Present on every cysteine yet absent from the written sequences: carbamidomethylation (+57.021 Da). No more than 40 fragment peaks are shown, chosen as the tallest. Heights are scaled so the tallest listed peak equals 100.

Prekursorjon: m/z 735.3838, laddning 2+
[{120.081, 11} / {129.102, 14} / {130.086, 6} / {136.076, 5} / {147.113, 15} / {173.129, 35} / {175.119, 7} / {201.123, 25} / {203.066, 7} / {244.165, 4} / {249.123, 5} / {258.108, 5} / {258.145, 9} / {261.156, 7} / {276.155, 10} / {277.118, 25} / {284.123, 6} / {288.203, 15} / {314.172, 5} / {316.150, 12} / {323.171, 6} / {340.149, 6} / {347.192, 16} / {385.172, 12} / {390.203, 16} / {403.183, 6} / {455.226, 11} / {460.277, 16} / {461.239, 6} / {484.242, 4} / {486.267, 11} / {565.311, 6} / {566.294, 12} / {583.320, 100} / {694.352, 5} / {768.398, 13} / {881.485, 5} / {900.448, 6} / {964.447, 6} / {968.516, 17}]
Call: SLDSVSLGQPPQNK [firm]
PTMs: none
Chemical formula: C62H104N18O23
Intensity explained: 63%
Fragment annotation:
583.320  y(5)
173.129  a(2)
201.123  b(2)
968.516  y(9)
147.113  y(1)
129.102  y(1)-18
768.398  y(7)
385.172  b(4)-18
316.150  b(3)
566.294  y(5)-17
486.267  y(4)
258.145  internal SLG
203.066  internal DS
261.156  y(2)
403.183  b(4)
130.086  y(1)-17
323.171  internal QPP
881.485  y(8)
694.352  y(6)-17
484.242  b(5)-18

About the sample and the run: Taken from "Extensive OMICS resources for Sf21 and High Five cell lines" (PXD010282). Organisms in this study: Spodoptera frugiperda and Trichoplusia ni. The protease used was trypsin. Where isotope peaks gave a fragment's charge, it was converted to its singly charged m/z.